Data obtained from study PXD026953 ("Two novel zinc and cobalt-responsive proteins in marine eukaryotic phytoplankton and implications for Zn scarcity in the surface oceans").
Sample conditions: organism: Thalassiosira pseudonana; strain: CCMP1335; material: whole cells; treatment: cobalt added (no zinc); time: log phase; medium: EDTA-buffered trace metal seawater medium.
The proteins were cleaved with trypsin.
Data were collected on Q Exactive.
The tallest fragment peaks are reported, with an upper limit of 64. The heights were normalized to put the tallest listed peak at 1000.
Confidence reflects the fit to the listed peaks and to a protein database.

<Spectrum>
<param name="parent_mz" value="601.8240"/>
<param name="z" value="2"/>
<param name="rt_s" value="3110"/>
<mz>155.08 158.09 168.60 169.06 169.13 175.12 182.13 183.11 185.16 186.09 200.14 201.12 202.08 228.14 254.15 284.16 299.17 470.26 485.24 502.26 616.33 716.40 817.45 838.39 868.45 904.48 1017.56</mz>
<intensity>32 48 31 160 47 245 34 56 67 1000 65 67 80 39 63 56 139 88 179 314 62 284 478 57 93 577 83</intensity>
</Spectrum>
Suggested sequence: ANLSTLTPTER
ID confidence: confident, 99%
Modified residues: none
Molecular formula: C50H87N15O19
Calculated monoisotopic mass: 1201.6303 Da
Precursor error: +2.6 ppm
Backbone bonds with an ion: 6 of 10
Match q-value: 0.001
Source protein: Parahox neighbor (THAPSDRAFT_39767, B8BWT1)
Observed mass: 1201.633 Da
Order not shown by the fragments: A1-N2, L6-T7, P8-E10
Assigned peaks: y1 = 175.12; y4 = 502.26; y6 = 716.40; y7 = 817.45; y8 = 904.48; y9 = 1017.56; b2 = 186.09; b3 = 299.17; y4-NH3 = 485.24; b2-NH3 = 169.06; a2 = 158.09; int LS-H2O = 183.11; int NL-CO = 200.14; int LS = 201.12; int NL = 228.14